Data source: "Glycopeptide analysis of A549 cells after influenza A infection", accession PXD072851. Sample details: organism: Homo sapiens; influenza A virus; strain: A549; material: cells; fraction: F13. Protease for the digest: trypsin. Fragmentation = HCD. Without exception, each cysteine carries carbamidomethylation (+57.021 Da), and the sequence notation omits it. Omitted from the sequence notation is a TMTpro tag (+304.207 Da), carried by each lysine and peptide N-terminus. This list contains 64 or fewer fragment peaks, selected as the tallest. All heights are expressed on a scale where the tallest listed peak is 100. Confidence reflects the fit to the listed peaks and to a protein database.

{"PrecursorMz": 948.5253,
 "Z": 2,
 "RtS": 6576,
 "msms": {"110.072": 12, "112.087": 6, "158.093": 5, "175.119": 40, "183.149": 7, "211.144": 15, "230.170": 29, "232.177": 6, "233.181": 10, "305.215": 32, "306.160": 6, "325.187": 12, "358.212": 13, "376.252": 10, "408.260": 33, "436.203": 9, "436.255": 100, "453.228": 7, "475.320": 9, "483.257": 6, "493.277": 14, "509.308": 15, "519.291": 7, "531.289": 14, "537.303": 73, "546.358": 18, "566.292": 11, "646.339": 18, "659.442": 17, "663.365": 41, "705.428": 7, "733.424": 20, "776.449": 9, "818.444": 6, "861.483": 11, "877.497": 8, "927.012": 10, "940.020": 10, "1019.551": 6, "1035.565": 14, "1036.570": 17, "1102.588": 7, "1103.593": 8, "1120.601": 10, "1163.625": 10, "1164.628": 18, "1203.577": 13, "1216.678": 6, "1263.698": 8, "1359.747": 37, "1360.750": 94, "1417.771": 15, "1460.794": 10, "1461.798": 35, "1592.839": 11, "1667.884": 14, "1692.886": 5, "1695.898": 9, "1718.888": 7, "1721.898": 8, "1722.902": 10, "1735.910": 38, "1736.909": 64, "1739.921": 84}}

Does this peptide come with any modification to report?
No, none to report.

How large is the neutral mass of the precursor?
In daltons, 1895.036, from (m/z − 1.00728) × 2.

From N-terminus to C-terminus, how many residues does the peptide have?
Residue count: 14.

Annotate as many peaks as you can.
y1 175.119; y2 306.160; y3 453.228; y5 663.365; y6 776.449; y7 877.497; y9 1035.565; y10 1163.625; y12 1359.747; y13 1460.794; b1 436.255; b2 537.303; b4 733.424; b5 861.483; b7 1019.551; b8 1120.601; y1-NH3 158.093; y3-NH3 436.203; y5-NH3 646.339; b2-H2O 519.291; b8-H2O 1102.588; a1 408.260; a2 509.308; a4 705.428; p-NH3^2 940.020; internal IP-CO 183.149; internal IP 211.144; internal PVQ 325.187; internal PLF 358.212; internal PVQSA 483.257; imm. R-NH3 112.087; cleaved tag 305.215; y9 isotope 1036.570; b8-H2O isotope 1103.593

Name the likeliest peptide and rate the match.
  MTPVQSATIPLFMR (prob. 99%)

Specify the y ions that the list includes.
y1, y2, y3, y5, y6, y7, y9, y10, y12 and y13.

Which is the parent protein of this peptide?
ATP-dependent RNA helicase DDX55 (DDX55, Q8NHQ9, Homo sapiens), residues 32 to 45.